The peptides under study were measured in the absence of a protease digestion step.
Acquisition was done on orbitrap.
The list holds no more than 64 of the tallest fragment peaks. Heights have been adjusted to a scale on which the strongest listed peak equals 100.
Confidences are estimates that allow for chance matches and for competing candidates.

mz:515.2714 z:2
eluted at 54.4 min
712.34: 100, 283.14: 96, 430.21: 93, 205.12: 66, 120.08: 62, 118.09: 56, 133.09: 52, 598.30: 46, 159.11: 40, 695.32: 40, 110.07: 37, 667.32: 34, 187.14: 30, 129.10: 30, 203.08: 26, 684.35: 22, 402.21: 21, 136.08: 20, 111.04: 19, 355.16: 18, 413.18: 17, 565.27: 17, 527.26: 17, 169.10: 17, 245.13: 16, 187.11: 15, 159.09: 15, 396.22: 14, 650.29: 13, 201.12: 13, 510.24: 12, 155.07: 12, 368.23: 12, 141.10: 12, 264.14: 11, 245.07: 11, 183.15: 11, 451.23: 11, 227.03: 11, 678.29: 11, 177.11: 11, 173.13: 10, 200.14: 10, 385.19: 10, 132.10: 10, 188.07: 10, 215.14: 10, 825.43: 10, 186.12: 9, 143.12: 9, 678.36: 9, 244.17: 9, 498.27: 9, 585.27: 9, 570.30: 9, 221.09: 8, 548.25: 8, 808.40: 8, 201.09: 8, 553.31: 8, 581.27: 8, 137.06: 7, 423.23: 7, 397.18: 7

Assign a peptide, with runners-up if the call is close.
- FPANPANISV, fairly high

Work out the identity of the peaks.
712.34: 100 [b7], 283.14: 96 [int PAN], 430.21: 93 [b4], 205.12: 66 [y2], 120.08: 62 [imm(F)], 118.09: 56 [y1], 133.09: 52 [?], 598.30: 46 [b6], 159.11: 40 [?], 695.32: 40 [b7-NH3], 110.07: 37 [?], 667.32: 34 [?], 187.14: 30 [?], 129.10: 30 [?], 203.08: 26 [?], 684.35: 22 [a7], 402.21: 21 [a4], 136.08: 20 [?], 111.04: 19 [?], 355.16: 18 [?], 413.18: 17 [b4-NH3], 565.27: 17 [int PANPAN], 527.26: 17 [b5], 169.10: 17 [int PA], 245.13: 16 [b2], 187.11: 15 [y2-H2O], 159.09: 15 [?], 396.22: 14 [int PANI], 650.29: 13 [?], 201.12: 13 [int IS], 510.24: 12 [b5-NH3], 155.07: 12 [?], 368.23: 12 [?], 141.10: 12 [int PA-CO], 264.14: 11 [?], 245.07: 11 [?], 183.15: 11 [?], 451.23: 11 [int PANPA], 227.03: 11 [?], 678.29: 11 [?], 177.11: 11 [?], 173.13: 10 [int IS-CO], 200.14: 10 [?], 385.19: 10 [?], 132.10: 10 [?], 188.07: 10 [?], 215.14: 10 [?], 825.43: 10 [b8], 186.12: 9 [?], 143.12: 9 [?], 678.36: 9 [?], 244.17: 9 [?], 498.27: 9 [?], 585.27: 9 [?], 570.30: 9 [a6], 221.09: 8 [?], 548.25: 8 [?], 808.40: 8 [b8-NH3], 201.09: 8 [?], 553.31: 8 [?], 581.27: 8 [b6-NH3], 137.06: 7 [?], 423.23: 7 [?], 397.18: 7 [int NPAN]

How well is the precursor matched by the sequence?
Using the theoretical m/z of 515.2718, one obtains an error of -0.8 ppm.

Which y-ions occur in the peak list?
y1 and y2.